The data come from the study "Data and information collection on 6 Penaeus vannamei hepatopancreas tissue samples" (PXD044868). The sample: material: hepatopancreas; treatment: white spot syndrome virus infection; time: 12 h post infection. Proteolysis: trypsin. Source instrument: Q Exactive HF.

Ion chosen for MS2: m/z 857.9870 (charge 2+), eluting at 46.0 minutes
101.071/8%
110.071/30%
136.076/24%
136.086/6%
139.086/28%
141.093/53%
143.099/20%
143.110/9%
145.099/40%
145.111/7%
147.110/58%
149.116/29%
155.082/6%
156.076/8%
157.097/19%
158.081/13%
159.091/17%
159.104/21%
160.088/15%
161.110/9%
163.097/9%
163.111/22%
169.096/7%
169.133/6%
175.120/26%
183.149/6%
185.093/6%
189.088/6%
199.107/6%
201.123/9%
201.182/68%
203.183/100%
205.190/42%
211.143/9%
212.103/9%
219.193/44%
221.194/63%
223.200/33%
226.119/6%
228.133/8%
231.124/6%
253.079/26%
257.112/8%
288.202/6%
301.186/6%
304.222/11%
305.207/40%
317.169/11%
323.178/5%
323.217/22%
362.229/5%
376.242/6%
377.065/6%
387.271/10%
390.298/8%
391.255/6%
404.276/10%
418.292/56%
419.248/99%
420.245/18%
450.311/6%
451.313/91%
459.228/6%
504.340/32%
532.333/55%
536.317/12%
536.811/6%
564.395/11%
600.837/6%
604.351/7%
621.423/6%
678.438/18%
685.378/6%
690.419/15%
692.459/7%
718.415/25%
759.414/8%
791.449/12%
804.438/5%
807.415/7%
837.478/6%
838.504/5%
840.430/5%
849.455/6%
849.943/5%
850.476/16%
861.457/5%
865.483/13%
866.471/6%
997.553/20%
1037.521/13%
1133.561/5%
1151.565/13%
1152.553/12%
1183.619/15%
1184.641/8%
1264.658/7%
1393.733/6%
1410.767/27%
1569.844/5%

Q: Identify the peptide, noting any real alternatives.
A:
* [iTRAQ8plex]-NLWFGDNIK[iTRAQ8plex] - near certain

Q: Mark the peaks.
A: 451.31 y1 | 564.40 y2 | 678.44 y3 | 850.48 y5 | 997.55 y6 | 1183.62 y7 | 419.25 b1 | 532.33 b2 | 718.42 b3 | 865.48 b4 | 1037.52 b6 | 1151.57 b7 | 1264.66 b8 | 1133.56 b7-H2O | 391.26 a1 | 504.34 a2 | 690.42 a3 | 837.48 a4 | 849.46 parent-NH3²⁺ | 159.09 imm W | 305.21 intact tag

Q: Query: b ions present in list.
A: b1, b2, b3, b4, b6, b7 and b8.